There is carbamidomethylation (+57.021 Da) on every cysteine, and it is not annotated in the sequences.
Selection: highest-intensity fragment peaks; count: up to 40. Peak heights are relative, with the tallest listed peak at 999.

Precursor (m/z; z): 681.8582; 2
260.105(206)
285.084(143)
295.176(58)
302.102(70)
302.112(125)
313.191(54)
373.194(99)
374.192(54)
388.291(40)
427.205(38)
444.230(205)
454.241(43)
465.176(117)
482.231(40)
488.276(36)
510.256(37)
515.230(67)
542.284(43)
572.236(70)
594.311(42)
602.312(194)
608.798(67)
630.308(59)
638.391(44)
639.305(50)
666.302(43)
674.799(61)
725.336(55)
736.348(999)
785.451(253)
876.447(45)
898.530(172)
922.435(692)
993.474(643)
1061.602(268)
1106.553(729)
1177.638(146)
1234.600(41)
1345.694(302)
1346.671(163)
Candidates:
1. WDYIFSYIKK: secure, 99%
Modified residues: none
Elemental formula: C69H95N13O16
Assignments: y3 388.29 | y5 638.39 | y6 785.45 | y7 898.53 | y8 1061.60 | b2 302.11 | b3 465.18 | b5 725.34 | b9++ 608.80

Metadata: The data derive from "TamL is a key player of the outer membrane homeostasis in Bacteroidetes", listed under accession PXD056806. The sample under study is from Flavobacterium johnsoniae. Sample details: medium: CYE medium. Peptides were produced with trypsin as the protease. The spectra were recorded on timsTOF Pro.